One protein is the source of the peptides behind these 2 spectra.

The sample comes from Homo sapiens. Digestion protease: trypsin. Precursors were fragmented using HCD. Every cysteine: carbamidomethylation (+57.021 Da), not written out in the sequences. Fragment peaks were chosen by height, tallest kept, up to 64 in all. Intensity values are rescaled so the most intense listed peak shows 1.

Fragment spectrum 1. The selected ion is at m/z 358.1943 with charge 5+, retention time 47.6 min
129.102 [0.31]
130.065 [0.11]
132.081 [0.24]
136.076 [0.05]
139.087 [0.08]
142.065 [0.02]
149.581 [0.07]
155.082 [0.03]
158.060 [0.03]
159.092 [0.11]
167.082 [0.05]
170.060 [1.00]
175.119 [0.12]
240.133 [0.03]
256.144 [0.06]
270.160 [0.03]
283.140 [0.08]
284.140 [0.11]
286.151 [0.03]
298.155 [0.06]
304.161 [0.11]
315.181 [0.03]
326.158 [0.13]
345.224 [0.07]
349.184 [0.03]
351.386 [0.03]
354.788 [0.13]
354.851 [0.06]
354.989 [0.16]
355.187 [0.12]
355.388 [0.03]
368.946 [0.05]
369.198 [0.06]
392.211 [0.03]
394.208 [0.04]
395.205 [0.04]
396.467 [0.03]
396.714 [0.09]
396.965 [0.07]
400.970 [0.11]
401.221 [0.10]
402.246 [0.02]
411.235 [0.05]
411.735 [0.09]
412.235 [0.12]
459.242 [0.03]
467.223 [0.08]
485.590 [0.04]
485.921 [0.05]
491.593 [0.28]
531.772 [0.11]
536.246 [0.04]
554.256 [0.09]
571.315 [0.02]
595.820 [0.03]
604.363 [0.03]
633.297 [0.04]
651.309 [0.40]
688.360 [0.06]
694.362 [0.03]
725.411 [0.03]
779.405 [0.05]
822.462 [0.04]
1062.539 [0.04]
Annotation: 175.119 y1 +R | 304.161 y2 +E | 467.223 y3 +Y | 554.256 y4 +S | 651.309 y5 +P | 326.158 y5^2+ | 779.405 y6 +K | 1062.539 y8 +PW | 531.772 y8^2+ | 354.851 y8^3+ | 595.820 y9^2+ +K | 688.360 y11^2+ +GQ | 459.242 y11^3+ | 491.593 y12^3+ +P | 315.181 b2 +WK | 412.235 b3 +P | 725.411 b6 +GQK | 822.462 b7 +P | 411.735 b7^2+ | 286.151 y2-H2O | 536.246 y4-H2O | 633.297 y5-H2O | 298.155 b2-NH3 | 149.581 b2-NH3^2+ | 395.205 b3-NH3 | 354.788 prec-NH3^5+ | 155.082 PG internal | 256.144 PW-CO internal | 283.140 PGQ internal | 284.140 PW internal | 411.235 KPGQ internal | 694.362 PGQKPW internal | 136.076 imm Y | 159.092 imm W | 354.989 prec-NH3^5+ isotope | 355.187 prec-NH3^5+ 2nd isotope | 355.388 prec-NH3^5+ 3rd isotope
Match: WKPGQKPWKPSYER
Certainty: 99%

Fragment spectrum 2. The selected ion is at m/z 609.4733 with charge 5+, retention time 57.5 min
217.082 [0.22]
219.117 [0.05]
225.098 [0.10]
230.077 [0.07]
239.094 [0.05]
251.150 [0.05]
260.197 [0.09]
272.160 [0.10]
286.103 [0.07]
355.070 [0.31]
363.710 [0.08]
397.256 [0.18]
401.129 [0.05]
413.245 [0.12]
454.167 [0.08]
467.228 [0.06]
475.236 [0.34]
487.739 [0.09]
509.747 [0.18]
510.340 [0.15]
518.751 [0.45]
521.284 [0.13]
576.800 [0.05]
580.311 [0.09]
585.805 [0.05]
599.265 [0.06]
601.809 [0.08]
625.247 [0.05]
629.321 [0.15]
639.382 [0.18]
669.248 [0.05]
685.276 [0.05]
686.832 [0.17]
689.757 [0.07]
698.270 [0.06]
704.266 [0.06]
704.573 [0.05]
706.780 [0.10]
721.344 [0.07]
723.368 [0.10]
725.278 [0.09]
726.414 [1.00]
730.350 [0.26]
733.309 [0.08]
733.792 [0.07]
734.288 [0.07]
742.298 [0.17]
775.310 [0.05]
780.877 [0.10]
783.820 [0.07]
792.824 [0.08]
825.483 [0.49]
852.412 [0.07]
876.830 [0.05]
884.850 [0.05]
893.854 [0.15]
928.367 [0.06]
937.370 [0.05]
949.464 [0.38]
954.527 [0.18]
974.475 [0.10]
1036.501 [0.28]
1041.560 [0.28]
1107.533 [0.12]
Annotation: 260.197 y2 +IK | 397.256 y3 +H | 510.340 y4 +I | 639.382 y5 +E | 726.414 y6 +S | 363.710 y6^2+ | 825.483 y7 +V | 413.245 y7^2+ | 954.527 y8 +E | 1041.560 y9 +S | 521.284 y9^2+ | 585.805 y10^2+ +E | 629.321 y11^2+ +S | 686.832 y12^2+ +D | 730.350 y13^2+ +S | 780.877 y14^2+ +T | 230.077 b2 +ND | 454.167 b4 +SH | 725.278 b7 +PSS | 706.780 b13^2+ | 742.298 b14^2+ +A | 792.824 b15^2+ +T | 893.854 b17^2+ +SD | 937.370 b18^2+ +S | 625.247 b18^3+ | 576.800 y10-H2O^2+ | 721.344 y13-H2O^2+ | 698.270 b13-NH3^2+ | 733.792 b14-NH3^2+ | 783.820 b15-H2O^2+ | 884.850 b17-H2O^2+ | 928.367 b18-H2O^2+ | 217.082 SE internal | 225.098 SH internal | 251.150 IH internal | 467.228 SEIH internal | 734.288 b14-NH3^2+ isotope
Match: NDSHPSSDKEEGEATSDSESEVSEIHIK
Certainty: 99%

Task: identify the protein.
NK-tumor recognition protein (NKTR, P30414).

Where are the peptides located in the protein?
WKPGQKPWKPSYER (619-632), NDSHPSSDKEEGEATSDSESEVSEIHIK (901-928).

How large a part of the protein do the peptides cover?
Of 1462 residues, they cover 42 (3%).